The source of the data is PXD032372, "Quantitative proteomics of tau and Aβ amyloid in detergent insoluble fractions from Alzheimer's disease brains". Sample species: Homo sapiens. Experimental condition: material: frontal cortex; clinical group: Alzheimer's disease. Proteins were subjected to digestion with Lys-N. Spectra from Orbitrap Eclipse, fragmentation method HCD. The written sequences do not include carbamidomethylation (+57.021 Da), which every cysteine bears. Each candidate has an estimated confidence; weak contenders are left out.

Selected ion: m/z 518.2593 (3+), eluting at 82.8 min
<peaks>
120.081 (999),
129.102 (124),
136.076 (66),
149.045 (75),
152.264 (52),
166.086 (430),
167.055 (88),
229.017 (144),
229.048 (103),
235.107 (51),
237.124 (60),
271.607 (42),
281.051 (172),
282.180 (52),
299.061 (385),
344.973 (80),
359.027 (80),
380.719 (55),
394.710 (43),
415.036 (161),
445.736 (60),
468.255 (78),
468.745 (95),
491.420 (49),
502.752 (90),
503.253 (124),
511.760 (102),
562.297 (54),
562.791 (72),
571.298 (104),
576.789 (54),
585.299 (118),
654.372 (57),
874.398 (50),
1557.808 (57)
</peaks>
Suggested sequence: KSGQHHIFSFFAF (prob. 99%)
Modified residues: none | Mass error: -4.0 ppm | Bonds covered: 7 of 12 | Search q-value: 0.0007 | Protein match: Ankyrin-2 (ANK2, Q01484) | Position in protein: 1394-1406 | Order not shown by the fragments: K1-Q4, H5-I7
Fragment ions: 120.081 = immonium F, 166.086 = y1, 235.107 = internal FS, 237.124 = y2, 394.710 = b7++, 468.255 = b8++, 502.752 = b9-H2O++, 503.253 = b9-NH3++, 511.760 = b9++, 576.789 = y9++, 585.299 = b10++